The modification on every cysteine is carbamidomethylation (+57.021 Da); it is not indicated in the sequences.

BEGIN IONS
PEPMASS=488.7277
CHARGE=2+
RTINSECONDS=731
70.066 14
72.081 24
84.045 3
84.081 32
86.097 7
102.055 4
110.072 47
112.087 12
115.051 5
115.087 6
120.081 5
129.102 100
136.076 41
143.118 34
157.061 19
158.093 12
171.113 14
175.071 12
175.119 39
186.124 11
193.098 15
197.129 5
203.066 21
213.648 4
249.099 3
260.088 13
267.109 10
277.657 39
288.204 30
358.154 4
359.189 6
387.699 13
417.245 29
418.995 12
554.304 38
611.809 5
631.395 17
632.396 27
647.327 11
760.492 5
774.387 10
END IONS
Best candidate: SDGYHELR
Conf.: 0.99
Mods: none
Chemical formula: C41H61N13O15
Mass error: -0.2 ppm
Intensity explained: 52%
Bonds covered: 6 of 7
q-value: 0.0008
Annotated peaks: 175.119 (y1+ +R), 288.204 (y2+ +L), 417.245 (y3+ +E), 554.304 (y4+ +H), 277.657 (y4++), 359.189 (y5++ +Y), 774.387 (y6+ +G), 387.699 (y6++), 203.066 (b2+ +SD), 260.088 (b3+ +G), 158.093 (y1-NH3+), 175.071 (a2+), 249.099 (int(HE-H2O)), 267.109 (int(HE)), 358.154 (int(GYH)), 84.045 (E-H2O immonium), 86.097 (L/I immonium), 102.055 (E immonium), 110.072 (H immonium), 112.087 (R-NH3 immonium), 136.076 (Y immonium)

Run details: Sample organism: Hyphomicrobium sp. MC8b. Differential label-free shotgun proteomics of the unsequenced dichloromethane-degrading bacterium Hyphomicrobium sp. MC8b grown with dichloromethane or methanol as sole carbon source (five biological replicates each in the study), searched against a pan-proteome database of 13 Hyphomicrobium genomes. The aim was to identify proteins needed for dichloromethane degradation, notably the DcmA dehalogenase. Conditions of this sample: strain: MC8b; material: cells; medium: mineral minimal medium; time: exponential phase; genome: PRJEB40967. The protease used was trypsin. Recorded on Q Exactive HF.